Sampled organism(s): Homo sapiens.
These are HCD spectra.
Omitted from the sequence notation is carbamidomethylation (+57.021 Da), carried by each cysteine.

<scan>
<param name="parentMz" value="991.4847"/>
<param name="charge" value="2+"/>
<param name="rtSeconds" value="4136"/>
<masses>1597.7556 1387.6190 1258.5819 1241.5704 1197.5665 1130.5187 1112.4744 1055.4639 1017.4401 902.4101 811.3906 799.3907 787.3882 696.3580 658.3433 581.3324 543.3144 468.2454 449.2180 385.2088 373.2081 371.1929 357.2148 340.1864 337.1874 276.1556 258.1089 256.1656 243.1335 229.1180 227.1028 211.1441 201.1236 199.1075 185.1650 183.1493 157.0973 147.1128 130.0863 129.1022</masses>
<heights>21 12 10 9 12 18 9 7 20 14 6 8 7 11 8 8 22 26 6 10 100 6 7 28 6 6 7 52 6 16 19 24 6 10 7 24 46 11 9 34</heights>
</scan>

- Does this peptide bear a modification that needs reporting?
  Yes, the peptide bears carbamylation on the N-terminus.

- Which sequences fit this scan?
  (+43.01)-IVEPLEQLDDEDGLPEK
Certainty: 0.99
Next best: nothing close

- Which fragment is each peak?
  a1 = 129.10, y1-NH3 = 130.09, y1 = 147.11, b1 = 157.10, int PL-CO = 183.15, int EP-CO = 199.11, int VE-CO = 201.12, int PL = 211.14, int EP = 227.10, int VE = 229.12, int LE = 243.13, b2 = 256.17, int EQ = 258.11, y2 = 276.16, int EPL = 340.19, a3 = 357.21, int LEQ = 371.19, y3 = 373.21, b3 = 385.21, int PLEQ = 468.25, y5 = 543.31, int PLEQL = 581.33, y6 = 658.34, int PLEQLD = 696.36, y7 = 787.39, y14++ = 799.39, y8 = 902.41, y9 = 1017.44, y10 = 1130.52, y11 = 1258.58, y12 = 1387.62, y14 = 1597.76

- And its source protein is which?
  Splicing factor, proline- and glutamine-rich (SFPQ, P23246), residues 446 to 462.

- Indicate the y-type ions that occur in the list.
  y1, y2, y3, y5, y6, y7, y8, y9, y10, y11, y12 and y14.